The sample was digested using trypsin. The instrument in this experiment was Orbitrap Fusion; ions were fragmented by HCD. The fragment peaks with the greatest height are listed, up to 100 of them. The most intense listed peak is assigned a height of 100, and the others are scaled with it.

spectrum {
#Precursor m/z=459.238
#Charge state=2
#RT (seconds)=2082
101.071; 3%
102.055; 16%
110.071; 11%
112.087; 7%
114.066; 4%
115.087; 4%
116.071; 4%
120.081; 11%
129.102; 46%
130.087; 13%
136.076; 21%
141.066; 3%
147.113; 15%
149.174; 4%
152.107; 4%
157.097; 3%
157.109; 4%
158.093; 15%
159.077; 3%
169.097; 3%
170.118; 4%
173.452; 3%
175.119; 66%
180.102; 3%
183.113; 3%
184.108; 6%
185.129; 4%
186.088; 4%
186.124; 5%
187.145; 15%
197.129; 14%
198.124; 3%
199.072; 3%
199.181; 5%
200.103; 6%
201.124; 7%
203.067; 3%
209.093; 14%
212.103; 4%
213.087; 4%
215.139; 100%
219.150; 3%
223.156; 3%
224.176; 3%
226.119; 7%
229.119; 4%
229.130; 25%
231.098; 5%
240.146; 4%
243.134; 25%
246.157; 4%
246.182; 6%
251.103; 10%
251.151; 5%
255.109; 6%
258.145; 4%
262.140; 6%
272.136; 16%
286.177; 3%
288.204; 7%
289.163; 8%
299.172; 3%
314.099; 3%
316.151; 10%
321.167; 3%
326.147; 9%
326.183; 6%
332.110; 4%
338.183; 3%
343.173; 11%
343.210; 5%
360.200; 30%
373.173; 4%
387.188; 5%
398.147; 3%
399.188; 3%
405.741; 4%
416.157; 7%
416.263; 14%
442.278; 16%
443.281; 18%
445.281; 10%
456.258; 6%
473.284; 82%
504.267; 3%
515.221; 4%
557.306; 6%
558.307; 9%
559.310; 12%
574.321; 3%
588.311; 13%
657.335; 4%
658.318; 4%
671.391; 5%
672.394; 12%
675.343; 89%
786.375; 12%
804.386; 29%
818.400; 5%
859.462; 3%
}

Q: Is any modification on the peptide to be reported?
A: No modifications to list.

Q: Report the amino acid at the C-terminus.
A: That is arginine (R).

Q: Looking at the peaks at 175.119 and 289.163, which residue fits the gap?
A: The peaks are 114.044 apart, matching asparagine (N) with residue mass 114.043.

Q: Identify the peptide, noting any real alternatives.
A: LESDIANR
Confidence in the match: 99%

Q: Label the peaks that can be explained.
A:
175.12 → y1+
289.16 → y2+
360.20 → y3+
473.28 → y4+
588.31 → y5+
675.34 → y6+
804.39 → y7+
243.13 → b2+
157.11 → y1-H2O+
158.09 → y1-NH3+
272.14 → y2-NH3+
343.17 → y3-NH3+
456.26 → y4-NH3+
657.34 → y6-H2O+
658.32 → y6-NH3+
786.38 → y7-H2O+
215.14 → a2+
185.13 → internal-IA
186.09 → internal-AN
201.12 → internal-DI-CO
203.07 → internal-SD
229.12 → internal-DI
299.17 → internal-IAN
314.10 → internal-ESD-H2O
316.15 → internal-SDI
332.11 → internal-ESD
387.19 → internal-SDIA
102.06 → Imm-E
112.09 → Imm-R-NH3

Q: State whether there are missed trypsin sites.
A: No missed sites.

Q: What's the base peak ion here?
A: m/z 215.139 is assigned as a2+, that is, the first 2 residues (LE), charge 1+, minus CO.